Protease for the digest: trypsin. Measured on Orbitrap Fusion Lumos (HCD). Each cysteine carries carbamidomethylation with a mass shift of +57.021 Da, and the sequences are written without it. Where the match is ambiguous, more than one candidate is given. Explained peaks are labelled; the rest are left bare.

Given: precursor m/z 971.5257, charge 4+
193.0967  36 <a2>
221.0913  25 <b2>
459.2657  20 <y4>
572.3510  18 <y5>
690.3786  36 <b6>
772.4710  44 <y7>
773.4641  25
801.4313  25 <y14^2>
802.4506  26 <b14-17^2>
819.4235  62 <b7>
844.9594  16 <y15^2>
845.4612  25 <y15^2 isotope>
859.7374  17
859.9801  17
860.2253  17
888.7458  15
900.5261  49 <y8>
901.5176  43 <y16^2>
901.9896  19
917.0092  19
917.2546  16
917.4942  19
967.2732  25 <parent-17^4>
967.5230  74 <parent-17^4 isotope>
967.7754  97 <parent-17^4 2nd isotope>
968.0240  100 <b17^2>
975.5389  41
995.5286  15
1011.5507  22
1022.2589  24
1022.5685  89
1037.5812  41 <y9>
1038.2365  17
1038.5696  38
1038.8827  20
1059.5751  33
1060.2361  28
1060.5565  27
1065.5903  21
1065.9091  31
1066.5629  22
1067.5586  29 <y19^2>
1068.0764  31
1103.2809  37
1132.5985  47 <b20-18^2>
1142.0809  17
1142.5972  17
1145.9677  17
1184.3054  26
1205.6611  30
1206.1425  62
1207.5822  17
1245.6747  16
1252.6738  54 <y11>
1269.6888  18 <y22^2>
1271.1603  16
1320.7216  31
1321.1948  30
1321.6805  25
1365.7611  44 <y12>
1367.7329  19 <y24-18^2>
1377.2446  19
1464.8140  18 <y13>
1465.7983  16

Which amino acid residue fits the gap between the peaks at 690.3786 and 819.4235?
The spacing of 129.0449 matches glutamate (E), whose residue mass is 129.0426.

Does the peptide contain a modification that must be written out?
Negative.

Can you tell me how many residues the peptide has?
34 residues long.

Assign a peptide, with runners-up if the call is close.
  GYLDKLEPSKITKFENAFLSHVISQHQSLLGNIR (prob. 0.99)